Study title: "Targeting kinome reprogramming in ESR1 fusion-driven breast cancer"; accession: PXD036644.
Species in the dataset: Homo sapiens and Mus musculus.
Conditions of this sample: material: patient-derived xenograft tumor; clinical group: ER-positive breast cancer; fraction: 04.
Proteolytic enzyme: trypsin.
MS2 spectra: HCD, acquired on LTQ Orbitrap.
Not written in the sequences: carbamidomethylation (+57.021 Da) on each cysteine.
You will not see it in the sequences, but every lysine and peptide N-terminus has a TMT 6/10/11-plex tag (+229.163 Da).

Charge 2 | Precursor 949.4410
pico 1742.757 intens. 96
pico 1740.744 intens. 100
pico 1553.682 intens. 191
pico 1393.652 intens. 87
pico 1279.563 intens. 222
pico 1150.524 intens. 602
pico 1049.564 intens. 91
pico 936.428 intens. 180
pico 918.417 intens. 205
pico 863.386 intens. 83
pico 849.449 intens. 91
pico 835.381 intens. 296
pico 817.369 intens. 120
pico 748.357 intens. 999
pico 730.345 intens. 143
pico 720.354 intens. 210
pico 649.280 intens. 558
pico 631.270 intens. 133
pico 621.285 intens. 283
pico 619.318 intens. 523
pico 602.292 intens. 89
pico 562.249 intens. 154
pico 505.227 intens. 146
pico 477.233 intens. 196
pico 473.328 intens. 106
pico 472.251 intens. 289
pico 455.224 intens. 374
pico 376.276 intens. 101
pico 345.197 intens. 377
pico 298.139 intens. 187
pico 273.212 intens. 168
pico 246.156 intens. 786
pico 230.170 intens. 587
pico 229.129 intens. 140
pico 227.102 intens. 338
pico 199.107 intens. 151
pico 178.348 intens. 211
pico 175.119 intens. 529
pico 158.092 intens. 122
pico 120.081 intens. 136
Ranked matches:
* DCGSVSTVDEFPEAR 99%
Calculated mass: 1896.8726 Da | Precursor error: -2.7 ppm | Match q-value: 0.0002 | Source protein: OTU domain-containing protein 4 (OTUD4, Q01804) | Taxon: Homo sapiens | Residues whose order the peaks leave open: V5-S6, P12-E13
Peak assignments:
Imm-F 120.081
y1-NH3 158.092
y1 175.119
int. PE-CO 199.107
int. PE 227.102
y2-NH3 229.129
intact tag 230.170
y2 246.156
int. PEA 298.139
b1 345.197
y4-NH3 455.224
y4 472.251
a2 477.233
b2 505.227
b3 562.249
y5-NH3 602.292
y5 619.318
a4 621.285
b4-H2O 631.270
b4 649.280
b5-H2O 730.345
b6-H2O 817.369
b6 835.381
y7 863.386
b7-H2O 918.417
b7 936.428
b9 1150.524
b10 1279.563
y13 1393.652
y14 1553.682